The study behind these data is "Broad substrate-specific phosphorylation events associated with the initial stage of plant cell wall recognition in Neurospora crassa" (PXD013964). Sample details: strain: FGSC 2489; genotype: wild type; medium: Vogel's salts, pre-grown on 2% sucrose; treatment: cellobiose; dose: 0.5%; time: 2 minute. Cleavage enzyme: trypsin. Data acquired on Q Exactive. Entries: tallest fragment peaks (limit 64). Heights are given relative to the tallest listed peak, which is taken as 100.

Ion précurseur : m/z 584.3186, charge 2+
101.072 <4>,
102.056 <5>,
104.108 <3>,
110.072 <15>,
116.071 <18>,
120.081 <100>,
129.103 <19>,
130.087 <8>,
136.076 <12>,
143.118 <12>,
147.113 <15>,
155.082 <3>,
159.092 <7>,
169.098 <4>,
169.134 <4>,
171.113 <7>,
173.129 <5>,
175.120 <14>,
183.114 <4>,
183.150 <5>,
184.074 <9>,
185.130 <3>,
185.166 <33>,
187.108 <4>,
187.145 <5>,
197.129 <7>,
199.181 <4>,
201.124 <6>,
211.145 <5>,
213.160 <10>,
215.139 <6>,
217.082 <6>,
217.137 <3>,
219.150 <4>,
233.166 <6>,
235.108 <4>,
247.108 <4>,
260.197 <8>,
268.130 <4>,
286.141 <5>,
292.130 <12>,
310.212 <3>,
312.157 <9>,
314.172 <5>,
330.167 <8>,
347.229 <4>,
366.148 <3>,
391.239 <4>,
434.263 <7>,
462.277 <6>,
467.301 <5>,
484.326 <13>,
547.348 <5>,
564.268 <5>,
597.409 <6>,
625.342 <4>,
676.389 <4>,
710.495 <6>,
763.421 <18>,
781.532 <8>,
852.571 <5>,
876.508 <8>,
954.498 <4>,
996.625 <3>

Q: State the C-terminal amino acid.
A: Residue: lysine (K).

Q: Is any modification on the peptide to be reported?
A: No reportable modification.

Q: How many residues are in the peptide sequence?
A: The peptide has 11 residues.

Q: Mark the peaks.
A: 147.113 -> y1; 260.197 -> y2; 347.229 -> y3; 434.263 -> y4; 547.348 -> y5; 676.389 -> y6; 763.421 -> y7; 876.508 -> y8; 292.130 -> b3; 129.103 -> y1-H2O; 130.087 -> y1-NH3; 312.157 -> internal-LSE-H2O; 330.167 -> internal-LSE; 102.056 -> imm. E; 120.081 -> imm. F

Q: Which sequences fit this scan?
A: SGFLSEISSLK 99%

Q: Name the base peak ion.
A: m/z 120.081 is identified as imm. F, representing the immonium ion of phenylalanine.